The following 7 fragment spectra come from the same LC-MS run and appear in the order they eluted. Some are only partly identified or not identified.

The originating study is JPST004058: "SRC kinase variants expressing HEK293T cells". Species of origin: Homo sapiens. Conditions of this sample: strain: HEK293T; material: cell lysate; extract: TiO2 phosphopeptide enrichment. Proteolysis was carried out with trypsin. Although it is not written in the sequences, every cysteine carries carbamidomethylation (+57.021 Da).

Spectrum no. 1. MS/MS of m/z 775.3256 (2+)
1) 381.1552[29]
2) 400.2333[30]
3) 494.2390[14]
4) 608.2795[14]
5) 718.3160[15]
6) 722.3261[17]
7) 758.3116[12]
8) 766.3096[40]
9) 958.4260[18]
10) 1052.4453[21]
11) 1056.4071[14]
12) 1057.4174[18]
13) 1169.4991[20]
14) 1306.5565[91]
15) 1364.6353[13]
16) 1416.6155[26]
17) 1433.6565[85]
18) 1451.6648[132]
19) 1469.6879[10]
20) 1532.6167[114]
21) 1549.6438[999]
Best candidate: DQHLNNSSSS[+79.9663]PQR, probability 50% or DQHLNNSS[+79.9663]SSPQR, probability 15% or DQHLNNS[+79.9663]SSSPQR, probability 15% or DQHLNNSSS[+79.9663]SPQR, probability 10%
Peak annotations for the first candidate:
m/z 381.1552: b3
m/z 400.2333: y3
m/z 494.2390: b4
m/z 608.2795: b5
m/z 722.3261: b6
m/z 766.3096: parent-H2O^2
m/z 958.4260: y9-H3PO4
m/z 1052.4453: b10-H3PO4
m/z 1056.4071: y9
m/z 1057.4174: y9+i
m/z 1169.4991: y10
m/z 1306.5565: y11
m/z 1416.6155: y12-H2O
m/z 1549.6438: parent

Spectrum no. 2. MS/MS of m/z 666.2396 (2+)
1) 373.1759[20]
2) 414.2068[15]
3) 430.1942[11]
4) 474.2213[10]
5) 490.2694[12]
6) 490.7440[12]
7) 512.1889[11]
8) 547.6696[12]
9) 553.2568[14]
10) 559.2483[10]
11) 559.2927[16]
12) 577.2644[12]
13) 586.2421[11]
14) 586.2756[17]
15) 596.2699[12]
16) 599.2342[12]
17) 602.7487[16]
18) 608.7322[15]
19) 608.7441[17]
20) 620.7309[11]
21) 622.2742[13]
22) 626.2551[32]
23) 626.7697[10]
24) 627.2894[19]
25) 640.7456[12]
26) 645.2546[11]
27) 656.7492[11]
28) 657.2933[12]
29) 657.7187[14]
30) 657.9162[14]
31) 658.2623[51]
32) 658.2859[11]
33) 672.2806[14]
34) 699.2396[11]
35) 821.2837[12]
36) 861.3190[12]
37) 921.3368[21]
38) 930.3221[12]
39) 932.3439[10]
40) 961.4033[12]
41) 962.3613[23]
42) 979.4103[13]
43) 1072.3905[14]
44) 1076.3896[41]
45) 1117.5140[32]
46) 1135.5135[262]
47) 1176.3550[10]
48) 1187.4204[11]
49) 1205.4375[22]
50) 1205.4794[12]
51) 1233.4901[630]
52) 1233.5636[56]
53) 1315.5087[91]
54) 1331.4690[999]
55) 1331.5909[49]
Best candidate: RS[+79.9663]STGS[+79.9663]YEER, probability 35% or RSS[+79.9663]TGS[+79.9663]YEER, probability 30% or RSS[+79.9663]TGSY[+79.9663]EER, probability 10% or RS[+79.9663]STGSY[+79.9663]EER, probability 10% or other, probability 15%
Peak annotations for the first candidate:
m/z 414.2068: b4-H3PO4
m/z 512.1889: b4
m/z 596.2699: y4
m/z 657.7187: parent-NH3^2
m/z 921.3368: y7
m/z 930.3221: b8-H3PO4
m/z 1331.4690: parent

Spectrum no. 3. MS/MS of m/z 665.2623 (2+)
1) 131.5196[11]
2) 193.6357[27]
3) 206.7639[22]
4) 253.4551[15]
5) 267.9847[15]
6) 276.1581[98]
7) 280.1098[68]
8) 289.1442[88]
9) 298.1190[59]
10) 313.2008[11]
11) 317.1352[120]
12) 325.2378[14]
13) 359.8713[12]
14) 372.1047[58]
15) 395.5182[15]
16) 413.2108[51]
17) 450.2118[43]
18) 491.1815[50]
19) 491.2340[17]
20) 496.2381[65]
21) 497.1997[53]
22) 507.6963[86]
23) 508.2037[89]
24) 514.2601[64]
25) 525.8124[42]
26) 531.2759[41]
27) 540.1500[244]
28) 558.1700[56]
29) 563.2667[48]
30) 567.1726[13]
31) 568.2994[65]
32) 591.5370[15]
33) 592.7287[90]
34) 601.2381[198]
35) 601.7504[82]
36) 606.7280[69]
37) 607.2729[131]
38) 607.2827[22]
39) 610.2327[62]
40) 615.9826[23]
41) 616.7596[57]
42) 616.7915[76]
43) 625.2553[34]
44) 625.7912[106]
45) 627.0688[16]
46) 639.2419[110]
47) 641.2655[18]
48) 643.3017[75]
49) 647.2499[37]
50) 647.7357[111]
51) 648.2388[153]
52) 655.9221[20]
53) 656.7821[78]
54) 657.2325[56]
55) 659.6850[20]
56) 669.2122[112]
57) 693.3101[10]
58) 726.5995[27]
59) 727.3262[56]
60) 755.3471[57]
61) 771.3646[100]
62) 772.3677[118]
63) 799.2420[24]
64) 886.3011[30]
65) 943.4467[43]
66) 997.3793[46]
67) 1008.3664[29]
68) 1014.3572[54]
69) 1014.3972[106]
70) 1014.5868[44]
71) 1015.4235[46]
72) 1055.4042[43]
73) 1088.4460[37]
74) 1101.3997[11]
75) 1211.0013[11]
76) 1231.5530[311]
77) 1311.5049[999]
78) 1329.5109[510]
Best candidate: EWY[+79.9663]QETHEK, probability 90%
Peak annotations:
m/z 276.1581: y2
m/z 298.1190: b2-H2O
m/z 413.2108: y3
m/z 507.6963: y7^2
m/z 514.2601: y4
m/z 643.3017: y5
m/z 669.2122: b4-H2O
m/z 771.3646: y6
m/z 799.2420: b5-NH3
m/z 997.3793: y7-NH3
m/z 1014.3972: y7
m/z 1329.5109: parent

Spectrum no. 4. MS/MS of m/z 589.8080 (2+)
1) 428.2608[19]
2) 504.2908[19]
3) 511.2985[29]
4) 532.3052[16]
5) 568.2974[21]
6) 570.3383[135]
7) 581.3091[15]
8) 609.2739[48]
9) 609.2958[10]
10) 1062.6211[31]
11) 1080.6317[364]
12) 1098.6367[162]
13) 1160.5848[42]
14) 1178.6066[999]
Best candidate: TVART[+79.9663]PLGQR, probability 60% or other, probability 40%
Peak annotations:
m/z 428.2608: b4
m/z 511.2985: b5-H3PO4
m/z 570.3383: y5
m/z 609.2739: b5
m/z 1178.6066: parent

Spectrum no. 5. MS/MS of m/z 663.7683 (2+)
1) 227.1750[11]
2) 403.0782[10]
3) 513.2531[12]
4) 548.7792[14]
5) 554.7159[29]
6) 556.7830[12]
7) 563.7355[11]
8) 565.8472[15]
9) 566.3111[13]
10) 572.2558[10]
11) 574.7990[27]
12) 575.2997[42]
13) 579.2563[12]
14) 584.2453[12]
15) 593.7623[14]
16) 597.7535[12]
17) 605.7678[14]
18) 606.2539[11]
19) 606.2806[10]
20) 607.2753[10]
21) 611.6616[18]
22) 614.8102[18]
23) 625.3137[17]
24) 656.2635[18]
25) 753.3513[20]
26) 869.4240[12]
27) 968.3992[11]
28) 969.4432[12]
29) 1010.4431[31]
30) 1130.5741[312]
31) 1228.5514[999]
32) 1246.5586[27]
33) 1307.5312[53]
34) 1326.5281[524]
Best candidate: AFS[+79.9663]RGGSLES[+79.9663]R, probability 75% or AFSRGGS[+79.9663]LES[+79.9663]R, probability 10% or AFS[+79.9663]RGGS[+79.9663]LESR, probability 5%
Peak annotations for the first candidate:
m/z 554.7159: y9^2
m/z 579.2563: y10-H3PO4^2
m/z 584.2453: y4
m/z 656.2635: b6
m/z 968.3992: b9-NH3
m/z 1010.4431: y9-H3PO4
m/z 1326.5281: parent

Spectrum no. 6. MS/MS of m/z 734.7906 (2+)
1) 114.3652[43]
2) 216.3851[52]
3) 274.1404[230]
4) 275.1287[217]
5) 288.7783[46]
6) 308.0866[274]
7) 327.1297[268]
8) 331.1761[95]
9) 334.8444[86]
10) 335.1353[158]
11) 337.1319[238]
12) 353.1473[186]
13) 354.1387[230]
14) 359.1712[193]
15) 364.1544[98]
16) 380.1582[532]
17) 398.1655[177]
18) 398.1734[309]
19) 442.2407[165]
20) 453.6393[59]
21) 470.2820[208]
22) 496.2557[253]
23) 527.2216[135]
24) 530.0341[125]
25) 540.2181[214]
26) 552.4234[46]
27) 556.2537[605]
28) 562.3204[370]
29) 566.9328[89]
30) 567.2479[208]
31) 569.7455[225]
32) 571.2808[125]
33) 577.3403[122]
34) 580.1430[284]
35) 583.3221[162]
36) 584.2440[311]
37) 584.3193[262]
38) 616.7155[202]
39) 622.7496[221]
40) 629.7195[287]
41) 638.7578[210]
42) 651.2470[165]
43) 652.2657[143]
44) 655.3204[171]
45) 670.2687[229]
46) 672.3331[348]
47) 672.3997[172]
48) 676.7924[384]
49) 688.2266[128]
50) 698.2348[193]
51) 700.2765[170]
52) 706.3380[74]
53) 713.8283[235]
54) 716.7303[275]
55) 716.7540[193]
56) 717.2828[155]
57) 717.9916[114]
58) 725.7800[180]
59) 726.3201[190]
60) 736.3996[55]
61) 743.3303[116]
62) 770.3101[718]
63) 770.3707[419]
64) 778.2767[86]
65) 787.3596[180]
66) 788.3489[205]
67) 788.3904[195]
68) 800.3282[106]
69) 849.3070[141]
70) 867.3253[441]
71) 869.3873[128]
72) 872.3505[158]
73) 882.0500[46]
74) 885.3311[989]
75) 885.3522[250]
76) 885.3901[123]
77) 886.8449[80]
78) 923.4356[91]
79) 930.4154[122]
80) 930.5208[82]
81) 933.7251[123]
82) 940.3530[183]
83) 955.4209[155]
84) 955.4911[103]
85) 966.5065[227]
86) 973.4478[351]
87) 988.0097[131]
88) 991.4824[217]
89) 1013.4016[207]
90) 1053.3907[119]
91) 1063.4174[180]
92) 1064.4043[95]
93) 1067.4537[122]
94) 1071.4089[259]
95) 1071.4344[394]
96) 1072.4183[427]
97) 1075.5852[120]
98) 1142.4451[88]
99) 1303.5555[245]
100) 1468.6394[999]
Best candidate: [-17.0265]-QNTAWDTETS[+79.9663]PR, probability 80% or [-17.0265]-QNTAWDTET[+79.9663]SPR, probability 20%
Peak annotations for the first candidate:
m/z 327.1297: b3
m/z 359.1712: TAW internal
m/z 380.1582: b4-H2O
m/z 398.1655: b4
m/z 442.2407: y4-H3PO4
m/z 540.2181: y4
m/z 571.2808: y5-H3PO4
m/z 584.2440: b5
m/z 651.2470: y5-H2O
m/z 670.2687: y11-H2O^2
m/z 672.3331: y6-H3PO4
m/z 725.7800: parent-H2O^2
m/z 770.3101: y6
m/z 787.3596: y7-H3PO4
m/z 867.3253: y7-H2O
m/z 885.3311: y7
m/z 1053.3907: y8-H2O
m/z 1071.4089: y8
m/z 1142.4451: y9

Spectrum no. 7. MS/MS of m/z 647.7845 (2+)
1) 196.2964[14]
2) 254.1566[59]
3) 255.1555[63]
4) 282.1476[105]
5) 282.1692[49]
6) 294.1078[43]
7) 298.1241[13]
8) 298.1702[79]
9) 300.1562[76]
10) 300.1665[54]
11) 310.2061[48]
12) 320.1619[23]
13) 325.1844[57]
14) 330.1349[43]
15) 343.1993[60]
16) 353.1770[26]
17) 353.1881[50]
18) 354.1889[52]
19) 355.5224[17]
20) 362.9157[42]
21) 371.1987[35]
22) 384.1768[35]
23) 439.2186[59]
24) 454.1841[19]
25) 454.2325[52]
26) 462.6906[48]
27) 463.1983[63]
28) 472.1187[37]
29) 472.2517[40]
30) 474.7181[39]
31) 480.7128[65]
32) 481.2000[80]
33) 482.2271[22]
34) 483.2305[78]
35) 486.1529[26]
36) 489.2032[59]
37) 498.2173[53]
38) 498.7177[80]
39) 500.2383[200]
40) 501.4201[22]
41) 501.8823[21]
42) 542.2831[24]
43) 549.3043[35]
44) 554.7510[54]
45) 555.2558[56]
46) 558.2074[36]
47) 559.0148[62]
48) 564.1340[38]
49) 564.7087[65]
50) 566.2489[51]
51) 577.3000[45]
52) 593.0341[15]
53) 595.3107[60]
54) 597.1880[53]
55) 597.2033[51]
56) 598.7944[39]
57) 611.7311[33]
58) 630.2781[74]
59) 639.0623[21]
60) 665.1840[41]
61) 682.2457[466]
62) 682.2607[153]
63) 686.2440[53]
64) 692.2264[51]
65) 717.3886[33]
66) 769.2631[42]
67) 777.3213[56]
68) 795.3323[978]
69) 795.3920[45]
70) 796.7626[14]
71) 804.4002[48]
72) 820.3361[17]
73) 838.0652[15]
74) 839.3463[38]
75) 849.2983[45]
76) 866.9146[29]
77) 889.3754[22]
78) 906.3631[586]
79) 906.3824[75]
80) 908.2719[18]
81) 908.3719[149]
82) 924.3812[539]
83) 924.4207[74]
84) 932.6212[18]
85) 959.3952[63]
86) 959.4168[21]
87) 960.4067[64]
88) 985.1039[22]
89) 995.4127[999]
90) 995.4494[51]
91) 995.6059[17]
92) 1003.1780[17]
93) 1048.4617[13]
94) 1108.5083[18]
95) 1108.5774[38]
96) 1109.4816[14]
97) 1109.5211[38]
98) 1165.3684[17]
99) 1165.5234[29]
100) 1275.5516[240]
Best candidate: EGLAELY[+79.9663]EYK, probability 98%
Peak annotations:
m/z 282.1476: b3-H2O
m/z 300.1562: b3
m/z 343.1993: a4
m/z 353.1770: b4-H2O
m/z 371.1987: b4
m/z 439.2186: y3
m/z 454.1841: y6-NH3^2
m/z 462.6906: y6^2
m/z 482.2271: b5-H2O
m/z 489.2032: y7-H2O^2
m/z 498.2173: y7^2
m/z 500.2383: b5
m/z 554.7510: y8^2
m/z 555.2558: y8^2+i
m/z 595.3107: b6-H2O
m/z 598.7944: parent-H3PO4^2
m/z 682.2457: y4
m/z 777.3213: y5-H2O
m/z 795.3323: y5
m/z 906.3631: y6-H2O
m/z 924.3812: y6
m/z 995.4127: y7
m/z 1108.5083: y8
m/z 1165.5234: y9